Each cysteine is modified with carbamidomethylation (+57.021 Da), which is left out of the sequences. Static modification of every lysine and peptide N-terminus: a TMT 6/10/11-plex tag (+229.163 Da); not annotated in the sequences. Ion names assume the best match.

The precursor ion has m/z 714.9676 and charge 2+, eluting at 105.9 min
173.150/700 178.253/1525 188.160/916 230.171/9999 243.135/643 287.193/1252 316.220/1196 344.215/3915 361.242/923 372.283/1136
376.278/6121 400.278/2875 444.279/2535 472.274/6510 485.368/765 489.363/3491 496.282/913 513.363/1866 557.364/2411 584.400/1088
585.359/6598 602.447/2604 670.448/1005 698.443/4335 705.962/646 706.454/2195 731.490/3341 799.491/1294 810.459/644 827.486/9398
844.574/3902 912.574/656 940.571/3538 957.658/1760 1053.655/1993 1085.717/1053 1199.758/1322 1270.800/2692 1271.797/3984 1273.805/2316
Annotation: 376.28 (y1), 489.36 (y2), 602.45 (y3), 731.49 (y4), 844.57 (y5), 957.66 (y6), 1085.72 (y7), 344.22 (b1), 472.27 (b2), 585.36 (b3), 698.44 (b4), 827.49 (b5), 940.57 (b6), 1053.66 (b7), 810.46 (b5-17), 316.22 (a1), 444.28 (a2), 557.36 (a3), 670.45 (a4), 799.49 (a5), 912.57 (a6), 705.96 (p-18(2+)), 706.45 (p-17(2+)), 243.14 (int. LE), 230.17 (whole tag)
Plausible peptides:
  NQLLEILK: very strong, 99%
Calculated monoisotopic mass: 1427.9117 Da
Mass error: +6.2 ppm
Explained intensity: 77%
Residues whose order the peaks leave open: none

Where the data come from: Origin (species): Desulfitobacterium hafniense DCB-2. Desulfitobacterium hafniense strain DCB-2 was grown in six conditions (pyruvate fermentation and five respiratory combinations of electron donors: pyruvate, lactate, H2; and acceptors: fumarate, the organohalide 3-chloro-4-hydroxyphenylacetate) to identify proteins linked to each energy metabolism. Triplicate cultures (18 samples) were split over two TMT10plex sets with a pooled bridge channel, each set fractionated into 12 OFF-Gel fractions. Sample conditions: strain: DCB-2; material: cells; extract: OFF-Gel peptide fraction; fraction: 07. The proteins underwent trypsin digestion. Measured on Orbitrap Fusion Lumos (HCD).